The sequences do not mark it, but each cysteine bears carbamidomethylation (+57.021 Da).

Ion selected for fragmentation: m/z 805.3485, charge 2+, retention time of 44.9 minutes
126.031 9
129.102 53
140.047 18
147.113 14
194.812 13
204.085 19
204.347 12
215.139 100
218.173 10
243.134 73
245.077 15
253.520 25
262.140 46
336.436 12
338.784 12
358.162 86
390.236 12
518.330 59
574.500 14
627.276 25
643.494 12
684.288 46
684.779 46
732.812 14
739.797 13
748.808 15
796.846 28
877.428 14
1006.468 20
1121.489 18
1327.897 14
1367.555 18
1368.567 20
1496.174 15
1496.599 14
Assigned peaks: 147.113 y1 +K; 262.140 y2 +D; 390.236 y3 +K; 518.330 y4 +K; 877.428 y7 +DED; 1006.468 y8 +E; 1121.489 y9 +D; 1367.555 y11 +DM; 684.288 y11^2; 1496.599 y12 +E; 748.808 y12^2; 243.134 b2 +IE; 358.162 b3 +D; 129.102 y1-18; 739.797 y12-18^2; 215.139 a2; 796.846 precursor-17^2; 245.077 internal ED; 1368.567 y11 isotope
Top hit: IEDMDEDEDKKDK [99%]
Monoisotopic mass: 1608.6825 Da; Cleavages seen: 10 of 12; Measured neutral mass: 1608.682 Da

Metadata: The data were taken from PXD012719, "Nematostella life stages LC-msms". Sampled organism(s): Nematostella vectensis. Protein digestion was performed with trypsin. Precursors were fragmented using HCD; instrument: Q Exactive.